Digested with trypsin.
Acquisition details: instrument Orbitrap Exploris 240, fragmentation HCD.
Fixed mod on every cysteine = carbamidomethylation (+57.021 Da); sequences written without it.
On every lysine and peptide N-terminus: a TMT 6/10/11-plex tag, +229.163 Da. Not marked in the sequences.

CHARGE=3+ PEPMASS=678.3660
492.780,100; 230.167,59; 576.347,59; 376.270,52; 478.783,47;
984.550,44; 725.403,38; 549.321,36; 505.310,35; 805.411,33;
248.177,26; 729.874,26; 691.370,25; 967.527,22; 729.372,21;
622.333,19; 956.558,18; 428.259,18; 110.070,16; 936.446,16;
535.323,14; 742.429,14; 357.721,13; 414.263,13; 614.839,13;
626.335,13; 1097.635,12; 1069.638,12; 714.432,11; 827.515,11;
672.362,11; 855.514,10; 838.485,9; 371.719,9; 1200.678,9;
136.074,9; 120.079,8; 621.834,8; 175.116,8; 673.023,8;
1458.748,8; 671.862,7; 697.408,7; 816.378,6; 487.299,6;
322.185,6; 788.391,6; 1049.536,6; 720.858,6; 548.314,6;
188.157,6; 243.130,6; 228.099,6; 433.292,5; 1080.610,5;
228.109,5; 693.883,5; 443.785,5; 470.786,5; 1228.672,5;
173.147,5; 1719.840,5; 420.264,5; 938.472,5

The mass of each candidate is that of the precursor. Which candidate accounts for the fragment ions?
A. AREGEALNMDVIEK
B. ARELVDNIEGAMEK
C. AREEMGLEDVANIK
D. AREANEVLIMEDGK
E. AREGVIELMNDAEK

E, that is, AREGVIELMNDAEK. The b and y ions that match come to 3 for A, 2 for B, 1 for C, 3 for D and 19 for E.

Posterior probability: 0.99
Assigned peaks:
  492.780 b7^2+
  230.167 cleaved tag
  576.347 y3
  376.270 y1
  984.550 b7
  725.403 b5-NH3
  549.321 b8^2+
  505.310 y2
  805.411 y5
  729.874 b11^2+ M+1
  691.370 y4
  967.527 b7-NH3
  729.372 b11^2+
  956.558 a7
  428.259 b6^2+
  936.446 y6
  742.429 b5
  614.839 b9^2+
  626.335 b4-NH3
  1097.635 b8
  1069.638 a8
  714.432 a5
  827.515 a6
  672.362 precursor-H2O^3+
  855.514 b6
  838.485 b6-NH3
  371.719 b5^2+
  1200.678 a9
  671.862 b10^2+
  487.299 y2-H2O
  322.185 b4^2+
  788.391 y5-NH3
  1049.536 y7
  720.858 b11-NH3^2+
  243.130 int(IE)
  1080.610 b8-NH3
  1228.672 b9